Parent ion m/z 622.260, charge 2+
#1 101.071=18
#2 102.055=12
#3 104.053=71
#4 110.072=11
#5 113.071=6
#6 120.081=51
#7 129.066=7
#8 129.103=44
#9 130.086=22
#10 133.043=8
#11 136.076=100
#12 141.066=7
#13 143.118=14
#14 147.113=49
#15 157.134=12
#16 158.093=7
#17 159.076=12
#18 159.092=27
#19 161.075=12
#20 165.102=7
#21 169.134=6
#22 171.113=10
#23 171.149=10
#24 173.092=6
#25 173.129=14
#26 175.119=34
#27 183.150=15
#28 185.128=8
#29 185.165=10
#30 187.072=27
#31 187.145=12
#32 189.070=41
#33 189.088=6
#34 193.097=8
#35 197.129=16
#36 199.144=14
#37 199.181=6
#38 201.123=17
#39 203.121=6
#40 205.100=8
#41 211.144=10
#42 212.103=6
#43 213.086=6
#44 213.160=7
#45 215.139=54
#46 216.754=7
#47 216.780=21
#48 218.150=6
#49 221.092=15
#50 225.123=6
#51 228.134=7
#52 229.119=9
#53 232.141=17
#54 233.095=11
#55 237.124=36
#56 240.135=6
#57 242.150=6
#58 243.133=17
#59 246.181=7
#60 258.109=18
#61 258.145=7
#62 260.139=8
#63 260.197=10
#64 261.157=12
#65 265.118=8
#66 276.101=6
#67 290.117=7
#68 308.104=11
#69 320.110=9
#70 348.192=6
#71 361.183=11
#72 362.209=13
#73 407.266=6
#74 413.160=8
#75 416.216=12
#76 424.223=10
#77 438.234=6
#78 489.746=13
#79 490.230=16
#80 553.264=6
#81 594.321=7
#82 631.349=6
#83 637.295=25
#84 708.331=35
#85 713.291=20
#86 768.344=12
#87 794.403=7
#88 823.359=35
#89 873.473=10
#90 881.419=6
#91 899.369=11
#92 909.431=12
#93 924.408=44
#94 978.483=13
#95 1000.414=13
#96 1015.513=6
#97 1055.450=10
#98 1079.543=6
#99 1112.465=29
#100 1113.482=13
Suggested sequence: MGMTDAFEEGR
Confidence: 99%
Intensity explained: 30%
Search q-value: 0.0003
Residues the ladder does not order: none
Fragment annotation: 104.053 -> imm(M), 120.081 -> imm(F), 924.408 -> y8+, 189.070 -> b2+, 708.331 -> y6+, 823.359 -> y7+, 175.119 -> y1+, 1112.465 -> y10+, 637.295 -> y5+, 232.141 -> y2+, 490.230 -> y4+, 102.055 -> imm(E), 161.075 -> a2+, 361.183 -> y3+, 1055.450 -> y9+, 320.110 -> b3+, 290.117 -> internal-GMT, 158.093 -> y1-NH3+

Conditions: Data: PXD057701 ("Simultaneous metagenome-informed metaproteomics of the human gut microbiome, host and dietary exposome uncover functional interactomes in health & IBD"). The study covers Homo sapiens and Mus musculus. Digestion: trypsin. Precursors were fragmented using HCD.